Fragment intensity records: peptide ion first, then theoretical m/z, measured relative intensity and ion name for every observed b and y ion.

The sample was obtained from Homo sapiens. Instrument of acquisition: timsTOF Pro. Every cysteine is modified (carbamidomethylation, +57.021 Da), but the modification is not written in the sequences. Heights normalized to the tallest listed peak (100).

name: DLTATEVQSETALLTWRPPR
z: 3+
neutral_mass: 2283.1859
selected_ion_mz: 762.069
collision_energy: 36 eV
mz_array: [330.166, 406.730, 525.326, 605.856, 670.378, 713.894, 777.923, 812.453, 827.457, 891.979, 942.502, 978.021, 1028.545]
intensity_array: [42, 75, 42, 71, 33, 35, 51, 46, 100, 43, 67, 45, 13]
ion: ["b3", "y6^2+", "y4", "y10^2+", "y11^2+", "y12^2+", "y13^2+", "y6", "y14^2+", "y15^2+", "y16^2+", "y17^2+", "y18^2+"]

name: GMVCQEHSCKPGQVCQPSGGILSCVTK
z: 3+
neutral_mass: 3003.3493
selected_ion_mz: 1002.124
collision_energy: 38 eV
mz_array: [448.168, 507.260, 594.292, 657.773, 707.376, 799.847, 894.443, 943.892, 1021.535, 1035.934, 1118.587, 1150.551, 1217.486, 1249.556]
intensity_array: [84, 22, 43, 54, 50, 100, 56, 62, 60, 52, 24, 56, 26, 76]
ion: ["b4", "y4", "y5", "b11^2+", "y6", "b14^2+", "y17^2+", "b16^2+", "y10", "b18^2+", "y11", "y21^2+", "b10", "b23^2+"]

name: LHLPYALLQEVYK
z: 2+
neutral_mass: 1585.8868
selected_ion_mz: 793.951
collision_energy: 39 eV
mz_array: [251.150, 364.234, 409.245, 666.346, 695.388, 779.430, 808.472, 892.514, 1049.614, 1178.657, 1223.667, 1277.725, 1336.751]
intensity_array: [87, 68, 100, 80, 92, 69, 45, 44, 58, 16, 81, 19, 38]
ion: ["b2", "b3", "y3", "y5", "b6", "y6", "b7", "y7", "b9", "b10", "y10", "b11", "y11"]

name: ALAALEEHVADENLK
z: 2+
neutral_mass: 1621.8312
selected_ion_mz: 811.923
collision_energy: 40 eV
mz_array: [256.166, 327.203, 440.287, 503.282, 569.329, 689.346, 698.372, 788.415, 835.431, 925.474, 934.499, 1005.536, 1054.516, 1120.563, 1183.559, 1363.649]
intensity_array: [94, 87, 100, 47, 14, 41, 61, 57, 70, 41, 67, 8, 81, 77, 57, 34]
ion: ["b3", "b4", "b5", "y4", "b6", "y6", "b7", "y7", "b8", "y8", "b9", "b10", "y9", "b11", "y10", "b13"]

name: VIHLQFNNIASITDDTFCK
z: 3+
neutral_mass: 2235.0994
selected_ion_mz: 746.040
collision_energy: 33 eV
mz_array: [307.143, 350.219, 426.740, 443.684, 454.212, 463.303, 483.761, 500.226, 540.303, 543.742, 555.260, 575.822, 579.261, 591.361, 619.338, 635.803, 670.286, 675.880, 692.824, 726.404, 738.430, 785.313, 823.380, 841.431, 852.473, 886.361, 887.409, 891.955, 965.489, 966.516, 999.445, 1012.481, 1079.600, 1086.477, 1150.637, 1157.514, 1237.669, 1270.598, 1350.753, 1384.641]
intensity_array: [24, 36, 14, 18, 11, 15, 42, 15, 28, 11, 10, 11, 15, 25, 15, 7, 43, 7, 8, 15, 18, 62, 10, 11, 41, 54, 5, 12, 11, 100, 28, 7, 29, 79, 13, 58, 12, 14, 5, 5]
ion: ["y2", "b3", "b7^2+", "y7^2+", "y3", "b4", "b8^2+", "y8^2+", "b9^2+", "y9^2+", "y4", "b10^2+", "y10^2+", "b5", "b11^2+", "y11^2+", "y5", "b12^2+", "y12^2+", "b13^2+", "b6", "y6", "y14^2+", "b15^2+", "b7", "y7", "y15^2+", "b16^2+", "b17^2+", "b8", "y8", "y17^2+", "b9", "y9", "b10", "y10", "b11", "y11", "b12", "y12"]

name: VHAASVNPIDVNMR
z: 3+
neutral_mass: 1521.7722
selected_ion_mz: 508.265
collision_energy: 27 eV
mz_array: [308.172, 379.209, 466.241, 519.271, 565.309, 609.317, 634.298, 679.352, 747.382, 844.435]
intensity_array: [69, 37, 38, 73, 34, 49, 100, 61, 42, 56]
ion: ["b3", "b4", "b5", "y4", "b6", "b12^2+", "y5", "b7", "y6", "y7"]

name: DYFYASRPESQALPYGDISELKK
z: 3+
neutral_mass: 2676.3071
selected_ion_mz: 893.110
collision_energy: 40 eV
mz_array: [275.208, 279.098, 416.742, 426.166, 517.334, 575.311, 589.229, 631.853, 660.266, 672.796, 708.315, 717.451, 747.298, 764.857, 813.383, 832.477, 889.499, 894.915, 903.400, 980.939, 1045.050, 1052.562, 1126.582, 1129.495, 1149.615, 1200.116, 1216.527, 1262.699, 1344.585, 1415.623, 1528.707]
intensity_array: [35, 32, 56, 34, 36, 53, 27, 44, 46, 24, 68, 45, 27, 74, 44, 37, 42, 34, 43, 43, 67, 31, 34, 33, 100, 38, 24, 17, 4, 16, 42]
ion: ["y2", "b2", "y7^2+", "b3", "y4", "y10^2+", "b4", "y11^2+", "b5", "b11^2+", "b12^2+", "y6", "b6", "b13^2+", "b14^2+", "y7", "y8", "b15^2+", "b7", "b17^2+", "y19^2+", "y9", "y20^2+", "b9", "y10", "y21^2+", "b10", "y11", "b11", "b12", "b13"]